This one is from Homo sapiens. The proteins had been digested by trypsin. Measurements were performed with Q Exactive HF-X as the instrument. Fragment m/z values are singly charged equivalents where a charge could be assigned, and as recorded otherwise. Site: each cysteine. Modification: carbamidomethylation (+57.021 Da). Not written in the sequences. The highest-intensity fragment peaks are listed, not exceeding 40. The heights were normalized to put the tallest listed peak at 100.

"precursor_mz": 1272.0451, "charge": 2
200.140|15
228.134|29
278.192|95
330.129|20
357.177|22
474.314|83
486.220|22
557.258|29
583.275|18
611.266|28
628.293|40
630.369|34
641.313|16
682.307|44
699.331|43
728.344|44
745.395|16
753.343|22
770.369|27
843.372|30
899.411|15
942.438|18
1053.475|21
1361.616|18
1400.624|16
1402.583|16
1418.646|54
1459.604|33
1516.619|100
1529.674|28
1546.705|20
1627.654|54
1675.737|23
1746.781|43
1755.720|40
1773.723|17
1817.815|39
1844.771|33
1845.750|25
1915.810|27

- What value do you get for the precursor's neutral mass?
  2542.076 Da, obtained as 2 × (m/z − 1.00728).

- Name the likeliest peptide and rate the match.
  NLEEAAAAEQGGGCDQVDSS(+79.97)PVPR(+6.02) [very high]

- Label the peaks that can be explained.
  1516.619 (y14), 278.192 (y2), 474.314 (y4), 1627.654 (y15-NH3), 1418.646 (y14-H3PO4), 682.307 (b7-NH3), 728.344 (y6), 1746.781 (y17-H3PO4), 699.331 (b7), 1755.720 (y16-H2O), 628.293 (b6), 1817.815 (y18-H3PO4), 630.369 (y6-H3PO4), 1844.771 (y17), 1459.604 (y13), 843.372 (y7), 557.258 (b5), 228.134 (b2), 611.266 (b6-NH3), 1915.810 (y18), 770.369 (b8), 1675.737 (y16-H3PO4), 753.343 (b8-NH3), 357.177 (b3), 486.220 (b4), 1053.475 (y9-NH3), 1546.705 (y15-H3PO4), 330.129 (internal EEA), 1361.616 (y13-H3PO4), 942.438 (y8), 1773.723 (y16), 1402.583 (y12), 745.395 (y7-H3PO4), 641.313 (y5), 899.411 (b9), 200.140 (a2)

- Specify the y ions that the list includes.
  y2, y4, y5, y6, y7, y8, y12, y13, y14, y16, y17 and y18.